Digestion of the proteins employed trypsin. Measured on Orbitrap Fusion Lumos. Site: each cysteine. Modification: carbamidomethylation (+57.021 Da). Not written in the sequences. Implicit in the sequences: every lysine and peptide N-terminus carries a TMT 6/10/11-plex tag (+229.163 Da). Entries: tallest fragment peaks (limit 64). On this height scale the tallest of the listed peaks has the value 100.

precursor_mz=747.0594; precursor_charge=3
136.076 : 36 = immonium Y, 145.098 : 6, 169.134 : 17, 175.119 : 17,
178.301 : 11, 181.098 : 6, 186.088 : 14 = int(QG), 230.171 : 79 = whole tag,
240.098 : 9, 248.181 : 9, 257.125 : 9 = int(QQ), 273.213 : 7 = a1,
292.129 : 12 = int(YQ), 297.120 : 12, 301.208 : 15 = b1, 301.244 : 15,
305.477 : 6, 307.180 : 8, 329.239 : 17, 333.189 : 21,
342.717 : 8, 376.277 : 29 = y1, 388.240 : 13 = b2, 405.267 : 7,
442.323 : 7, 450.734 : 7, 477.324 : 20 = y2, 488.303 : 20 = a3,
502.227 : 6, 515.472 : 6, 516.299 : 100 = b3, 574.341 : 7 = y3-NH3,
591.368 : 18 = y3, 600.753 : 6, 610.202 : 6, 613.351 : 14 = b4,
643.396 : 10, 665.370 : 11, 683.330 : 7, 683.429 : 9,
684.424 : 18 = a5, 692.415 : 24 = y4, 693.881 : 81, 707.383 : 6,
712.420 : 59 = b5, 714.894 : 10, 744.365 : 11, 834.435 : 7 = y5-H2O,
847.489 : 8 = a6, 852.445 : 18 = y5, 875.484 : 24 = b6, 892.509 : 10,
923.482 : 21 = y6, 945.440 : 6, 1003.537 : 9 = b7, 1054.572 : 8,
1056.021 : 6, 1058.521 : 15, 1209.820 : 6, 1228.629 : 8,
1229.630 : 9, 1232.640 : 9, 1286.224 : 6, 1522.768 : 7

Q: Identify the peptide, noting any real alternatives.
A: ASQPVYQQGQACTNTK
Match confidence: confident, 99%